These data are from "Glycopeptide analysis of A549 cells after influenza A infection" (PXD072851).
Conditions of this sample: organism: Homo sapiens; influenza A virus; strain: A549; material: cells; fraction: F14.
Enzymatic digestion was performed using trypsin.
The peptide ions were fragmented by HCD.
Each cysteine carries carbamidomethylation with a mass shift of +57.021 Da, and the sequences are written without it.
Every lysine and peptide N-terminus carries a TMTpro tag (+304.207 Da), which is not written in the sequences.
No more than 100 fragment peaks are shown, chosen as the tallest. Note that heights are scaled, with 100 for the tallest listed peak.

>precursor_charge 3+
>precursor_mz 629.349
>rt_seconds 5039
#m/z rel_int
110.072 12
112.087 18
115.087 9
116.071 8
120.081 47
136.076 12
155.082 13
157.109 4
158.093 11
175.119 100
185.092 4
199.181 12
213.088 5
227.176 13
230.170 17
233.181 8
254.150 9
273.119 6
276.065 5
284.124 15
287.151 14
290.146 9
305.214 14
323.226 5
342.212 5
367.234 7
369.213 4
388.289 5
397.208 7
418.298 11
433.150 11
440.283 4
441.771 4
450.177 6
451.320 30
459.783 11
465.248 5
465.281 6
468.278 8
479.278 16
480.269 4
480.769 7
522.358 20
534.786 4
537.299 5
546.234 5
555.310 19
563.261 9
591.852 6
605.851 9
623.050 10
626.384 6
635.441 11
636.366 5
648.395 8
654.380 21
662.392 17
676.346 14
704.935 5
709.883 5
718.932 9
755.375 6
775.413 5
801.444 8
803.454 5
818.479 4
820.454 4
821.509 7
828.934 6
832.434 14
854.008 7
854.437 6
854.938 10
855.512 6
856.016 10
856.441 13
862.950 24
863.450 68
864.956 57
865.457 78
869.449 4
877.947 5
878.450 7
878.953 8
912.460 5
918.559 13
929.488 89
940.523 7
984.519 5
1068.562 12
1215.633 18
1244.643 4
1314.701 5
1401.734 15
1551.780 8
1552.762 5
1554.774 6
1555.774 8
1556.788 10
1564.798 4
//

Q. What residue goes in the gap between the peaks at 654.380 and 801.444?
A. That is a gap of 147.064, so it matches phenylalanine (F) (residue mass 147.068).

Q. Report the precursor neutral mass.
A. Subtract 1.00728 from the m/z and multiply the result by 3: 1885.025 Da.

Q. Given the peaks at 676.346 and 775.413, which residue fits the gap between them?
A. The separation is 99.067, consistent with valine (V) at residue mass 99.068.

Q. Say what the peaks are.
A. imm. R-NH3 (112.087), imm. F (120.081), imm. Y (136.076), internal PG (155.082), y1-H2O (157.109), y1-NH3 (158.093), y1 (175.119), internal LL-CO (199.181), internal LL (227.176), internal PGV (254.150), y2-NH3 (273.119), internal CD (276.065), y2 (290.146), whole tag (305.214), internal PGVL (367.234), y3-NH3 (433.150), a1 (440.283), y3 (450.177), y8^2+ (465.248), b1 (468.278), b5^2+ (479.278), y9-NH3^2+ (534.786), b2-H2O (537.299), y4-NH3 (546.234), b2 (555.310), y4 (563.261), b8^2+ (605.851), a3 (626.384), b3-H2O (636.366), b3 (654.380), b9^2+ (662.392), y5 (676.346), y12^2+ (709.883), b10^2+ (718.932), y6 (775.413), b4 (801.444), y7 (832.434), y8-NH3 (912.460), y8 (929.488), b5-NH3 (940.523), y9-NH3 (1068.562), y10-NH3 (1215.633), y11-NH3 (1314.701), y12-NH3 (1401.734)

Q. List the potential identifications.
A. YSVFRPGVLLCDR
Est. probability: 99%

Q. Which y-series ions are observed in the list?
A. y1, y2, y3, y4, y5, y6, y7, y8 and y12.

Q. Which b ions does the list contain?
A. b1, b2, b3, b4, b5, b8, b9 and b10.

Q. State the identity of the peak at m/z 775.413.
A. At m/z 775.413 the ion is y6, which denotes the last 6 residues (VLLCDR), charge 1+.